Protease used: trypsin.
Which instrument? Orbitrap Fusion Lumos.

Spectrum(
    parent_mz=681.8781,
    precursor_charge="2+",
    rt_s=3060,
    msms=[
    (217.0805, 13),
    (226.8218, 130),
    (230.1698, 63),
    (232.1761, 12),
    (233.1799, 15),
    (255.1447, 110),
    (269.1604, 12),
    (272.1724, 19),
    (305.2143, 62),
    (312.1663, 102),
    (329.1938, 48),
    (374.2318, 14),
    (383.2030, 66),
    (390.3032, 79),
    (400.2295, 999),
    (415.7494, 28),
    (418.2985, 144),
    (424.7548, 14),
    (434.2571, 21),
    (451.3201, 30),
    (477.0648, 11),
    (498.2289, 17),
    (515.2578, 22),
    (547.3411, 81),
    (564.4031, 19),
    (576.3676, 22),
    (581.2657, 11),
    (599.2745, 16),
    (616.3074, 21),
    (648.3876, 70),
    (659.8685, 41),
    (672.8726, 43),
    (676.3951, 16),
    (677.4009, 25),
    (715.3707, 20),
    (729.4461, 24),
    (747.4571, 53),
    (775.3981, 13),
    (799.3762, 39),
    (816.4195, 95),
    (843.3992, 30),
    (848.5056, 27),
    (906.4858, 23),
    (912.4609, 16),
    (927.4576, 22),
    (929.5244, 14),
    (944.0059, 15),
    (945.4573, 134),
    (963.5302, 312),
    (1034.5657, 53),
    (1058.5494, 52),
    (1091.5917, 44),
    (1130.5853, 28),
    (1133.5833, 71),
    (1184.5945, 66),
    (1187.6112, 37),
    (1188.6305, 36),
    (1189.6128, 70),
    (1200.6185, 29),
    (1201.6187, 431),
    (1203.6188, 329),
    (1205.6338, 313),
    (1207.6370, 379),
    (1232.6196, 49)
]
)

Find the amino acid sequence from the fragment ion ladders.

The precursor, m/z 681.8781 with charge state 2+, has neutral mass 1361.742 Da.

Take water plus a proton (19.018) as the start and read the y series from the C-terminus:
y2 272.1724: +253.1546 = a gap that may be P + R (this step gives no order)
y3 329.1938: +57.0214 = G
y4 400.2295: +71.0357 = A
y5 515.2578: +115.0283 = D
y6 616.3074: +101.0496 = T
y7 715.3707: +99.0633 = V
y8 816.4195: +101.0488 = T
y9 945.4573: +129.0378 = E
Gap from the last y ion to MH+: 417.29 = L/I with the terminal +304.21

b ions in order from the N-terminus, measured from a proton (1.007):
b1 418.2985: +417.2912 = L/I with the terminal +304.21
b2 547.3411: +129.0426 = E
b3 648.3876: +101.0465 = T
b4 747.4571: +99.0695 = V
b5 848.5056: +101.0485 = T
b6 963.5302: +115.0246 = D
b7 1034.5657: +71.0355 = A
b8 1091.5917: +57.0260 = G
b9 1188.6305: +97.0388 = P
Last b -> MH+ - H2O (whole peptide): 156.11 = R

The matched peptide is (+304.21)-IETVTDAGPR, calculated mass 1361.748 Da. The ladders do not distinguish L from I.

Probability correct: 99%
Ions assigned:
internal-TD	217.0805
y2-NH3	255.1447
y2	272.1724
intact tag	305.2143
y3-NH3	312.1663
y3	329.1938
y4-NH3	383.2030
a1	390.3032
y4	400.2295
b1	418.2985
y5-NH3	498.2289
y5	515.2578
b2	547.3411
y6-NH3	599.2745
y6	616.3074
b3	648.3876
parent-H2O²⁺	672.8726
y7	715.3707
b4-H2O	729.4461
b4	747.4571
y8	816.4195
b5	848.5056
y9-H2O	927.4576
y9	945.4573
b6	963.5302
b7	1034.5657
b8	1091.5917
b9	1188.6305